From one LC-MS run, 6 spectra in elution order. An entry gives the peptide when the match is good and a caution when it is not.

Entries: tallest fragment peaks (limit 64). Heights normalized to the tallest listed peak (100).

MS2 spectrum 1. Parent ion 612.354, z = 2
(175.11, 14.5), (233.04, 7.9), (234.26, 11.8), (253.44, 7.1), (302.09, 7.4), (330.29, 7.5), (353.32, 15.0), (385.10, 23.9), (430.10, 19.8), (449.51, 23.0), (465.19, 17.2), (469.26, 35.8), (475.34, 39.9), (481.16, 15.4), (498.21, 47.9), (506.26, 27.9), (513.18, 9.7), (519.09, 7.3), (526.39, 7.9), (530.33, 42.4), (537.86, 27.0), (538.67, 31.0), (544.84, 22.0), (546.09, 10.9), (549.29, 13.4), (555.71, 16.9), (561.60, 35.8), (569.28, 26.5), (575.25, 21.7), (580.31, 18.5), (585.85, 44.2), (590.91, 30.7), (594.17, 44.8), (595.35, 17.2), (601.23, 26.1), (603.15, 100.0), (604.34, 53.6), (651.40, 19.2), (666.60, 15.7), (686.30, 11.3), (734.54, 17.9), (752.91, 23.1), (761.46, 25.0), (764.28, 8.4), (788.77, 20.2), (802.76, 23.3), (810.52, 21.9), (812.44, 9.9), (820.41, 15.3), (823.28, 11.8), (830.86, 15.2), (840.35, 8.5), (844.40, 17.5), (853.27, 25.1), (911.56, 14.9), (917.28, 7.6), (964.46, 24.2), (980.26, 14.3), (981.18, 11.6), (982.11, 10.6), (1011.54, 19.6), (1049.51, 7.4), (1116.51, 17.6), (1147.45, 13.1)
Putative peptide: no reliable match

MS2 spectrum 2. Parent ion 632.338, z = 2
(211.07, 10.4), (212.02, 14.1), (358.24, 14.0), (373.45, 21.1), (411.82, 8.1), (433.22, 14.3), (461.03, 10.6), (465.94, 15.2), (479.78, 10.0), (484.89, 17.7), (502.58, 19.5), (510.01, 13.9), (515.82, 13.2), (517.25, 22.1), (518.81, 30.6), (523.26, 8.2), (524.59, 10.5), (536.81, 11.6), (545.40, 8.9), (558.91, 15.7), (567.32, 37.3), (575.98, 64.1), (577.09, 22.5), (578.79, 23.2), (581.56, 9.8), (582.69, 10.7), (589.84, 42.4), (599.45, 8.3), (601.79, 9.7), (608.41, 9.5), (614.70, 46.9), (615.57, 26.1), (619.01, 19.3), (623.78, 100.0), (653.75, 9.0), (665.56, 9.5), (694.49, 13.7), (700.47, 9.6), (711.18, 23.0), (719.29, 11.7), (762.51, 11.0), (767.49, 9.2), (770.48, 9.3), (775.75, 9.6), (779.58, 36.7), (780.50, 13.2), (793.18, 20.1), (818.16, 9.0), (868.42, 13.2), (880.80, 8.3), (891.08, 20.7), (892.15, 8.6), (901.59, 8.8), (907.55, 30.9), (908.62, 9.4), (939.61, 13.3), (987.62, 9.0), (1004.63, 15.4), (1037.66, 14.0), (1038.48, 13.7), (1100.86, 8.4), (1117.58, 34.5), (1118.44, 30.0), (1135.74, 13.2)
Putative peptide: not identified

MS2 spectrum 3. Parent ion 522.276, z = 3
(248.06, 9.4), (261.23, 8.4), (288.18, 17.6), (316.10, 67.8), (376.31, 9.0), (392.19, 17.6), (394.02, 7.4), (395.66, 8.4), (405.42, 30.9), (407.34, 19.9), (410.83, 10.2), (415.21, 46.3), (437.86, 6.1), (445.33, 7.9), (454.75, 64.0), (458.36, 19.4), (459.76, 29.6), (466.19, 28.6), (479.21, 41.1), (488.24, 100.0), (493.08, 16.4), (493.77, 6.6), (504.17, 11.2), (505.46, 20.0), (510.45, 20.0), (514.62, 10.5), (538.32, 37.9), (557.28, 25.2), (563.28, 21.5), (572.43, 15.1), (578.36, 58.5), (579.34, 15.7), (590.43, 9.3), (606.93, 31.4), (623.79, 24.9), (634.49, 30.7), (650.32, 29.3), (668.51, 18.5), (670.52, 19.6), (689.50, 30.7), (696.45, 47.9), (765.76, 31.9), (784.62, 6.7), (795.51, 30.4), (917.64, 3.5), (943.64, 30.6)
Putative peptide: unknown

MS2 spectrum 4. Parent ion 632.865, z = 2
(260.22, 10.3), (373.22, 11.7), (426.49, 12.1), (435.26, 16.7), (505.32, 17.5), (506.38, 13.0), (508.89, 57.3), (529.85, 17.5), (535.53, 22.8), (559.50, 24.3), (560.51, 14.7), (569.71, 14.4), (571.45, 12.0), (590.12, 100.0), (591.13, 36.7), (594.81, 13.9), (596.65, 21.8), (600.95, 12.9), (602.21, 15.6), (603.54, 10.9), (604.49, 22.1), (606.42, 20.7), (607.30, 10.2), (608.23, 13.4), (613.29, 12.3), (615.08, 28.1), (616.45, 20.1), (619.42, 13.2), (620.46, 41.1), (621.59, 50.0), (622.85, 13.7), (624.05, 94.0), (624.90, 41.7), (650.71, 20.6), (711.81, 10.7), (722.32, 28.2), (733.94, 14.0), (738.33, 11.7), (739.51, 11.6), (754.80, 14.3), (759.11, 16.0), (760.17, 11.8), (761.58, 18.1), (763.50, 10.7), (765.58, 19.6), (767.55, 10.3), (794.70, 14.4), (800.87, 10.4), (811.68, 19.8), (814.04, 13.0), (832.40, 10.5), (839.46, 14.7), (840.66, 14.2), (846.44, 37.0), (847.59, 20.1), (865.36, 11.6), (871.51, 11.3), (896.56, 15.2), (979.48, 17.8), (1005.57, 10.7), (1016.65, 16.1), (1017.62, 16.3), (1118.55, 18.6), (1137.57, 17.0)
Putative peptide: FTGLSKEELLK
How sure: 90%
Monoisotopic mass: 1263.7075 Da; Share of listed intensity explained: 23%; Bonds covered: 7 of 10; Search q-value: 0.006
Assigned peaks: 624.05 [precursor-H2O++] | 508.89 [y9++] | 846.44 [y7] | 559.50 [y10++] | 847.59 [y7 isotope] | 1118.55 [b10] | 1016.65 [y9] | 373.22 [y3] | 763.50 [b7] | 1005.57 [b9] | 260.22 [y2]

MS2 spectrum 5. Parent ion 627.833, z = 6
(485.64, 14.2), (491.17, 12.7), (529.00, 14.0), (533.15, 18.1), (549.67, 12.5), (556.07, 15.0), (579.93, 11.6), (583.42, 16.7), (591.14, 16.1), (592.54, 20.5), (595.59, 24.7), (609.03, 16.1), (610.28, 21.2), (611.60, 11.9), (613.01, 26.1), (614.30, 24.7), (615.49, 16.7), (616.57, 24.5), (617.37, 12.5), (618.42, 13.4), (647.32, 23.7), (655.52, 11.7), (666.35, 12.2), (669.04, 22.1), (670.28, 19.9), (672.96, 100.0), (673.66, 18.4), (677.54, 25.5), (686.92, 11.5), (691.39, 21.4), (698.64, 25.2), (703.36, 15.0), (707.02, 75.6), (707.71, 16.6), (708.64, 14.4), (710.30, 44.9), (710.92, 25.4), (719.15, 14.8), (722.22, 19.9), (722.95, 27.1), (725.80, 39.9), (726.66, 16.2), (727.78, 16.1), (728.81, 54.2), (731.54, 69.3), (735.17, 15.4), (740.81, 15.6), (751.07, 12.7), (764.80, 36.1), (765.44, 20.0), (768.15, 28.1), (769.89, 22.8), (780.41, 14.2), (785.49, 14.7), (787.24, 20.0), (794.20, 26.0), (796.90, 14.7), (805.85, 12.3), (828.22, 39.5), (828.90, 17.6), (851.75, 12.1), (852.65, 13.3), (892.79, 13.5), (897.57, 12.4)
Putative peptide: no peptide assigned

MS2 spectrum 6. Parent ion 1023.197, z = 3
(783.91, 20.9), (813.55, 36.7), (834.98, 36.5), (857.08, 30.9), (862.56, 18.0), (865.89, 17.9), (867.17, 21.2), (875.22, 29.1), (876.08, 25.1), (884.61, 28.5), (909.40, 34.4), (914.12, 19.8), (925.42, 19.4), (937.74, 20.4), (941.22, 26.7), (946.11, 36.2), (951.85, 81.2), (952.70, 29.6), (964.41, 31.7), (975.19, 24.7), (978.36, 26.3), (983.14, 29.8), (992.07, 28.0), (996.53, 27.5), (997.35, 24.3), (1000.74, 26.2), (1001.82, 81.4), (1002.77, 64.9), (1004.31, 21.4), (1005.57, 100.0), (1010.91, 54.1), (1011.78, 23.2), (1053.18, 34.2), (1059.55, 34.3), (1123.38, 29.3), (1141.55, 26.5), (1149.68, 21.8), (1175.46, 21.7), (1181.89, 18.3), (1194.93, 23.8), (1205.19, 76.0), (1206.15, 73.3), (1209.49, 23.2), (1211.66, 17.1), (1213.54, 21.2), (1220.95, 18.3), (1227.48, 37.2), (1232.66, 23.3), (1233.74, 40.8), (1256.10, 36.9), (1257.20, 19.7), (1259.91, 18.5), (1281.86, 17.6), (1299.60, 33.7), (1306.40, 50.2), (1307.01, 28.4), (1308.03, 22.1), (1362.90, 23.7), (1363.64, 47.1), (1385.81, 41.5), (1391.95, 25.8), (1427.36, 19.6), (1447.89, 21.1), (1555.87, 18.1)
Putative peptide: no peptide assigned

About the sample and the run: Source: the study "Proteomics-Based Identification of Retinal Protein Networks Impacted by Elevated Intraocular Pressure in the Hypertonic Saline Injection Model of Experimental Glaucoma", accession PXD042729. Sample: Rattus norvegicus. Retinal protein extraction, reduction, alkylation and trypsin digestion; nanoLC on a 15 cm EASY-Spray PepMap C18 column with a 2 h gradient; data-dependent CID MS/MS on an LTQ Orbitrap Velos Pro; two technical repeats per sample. Enzymatic digestion was performed using trypsin. Spectrometer: LTQ Orbitrap Velos. The fragment scans are low resolution (about ±0.5 m/z).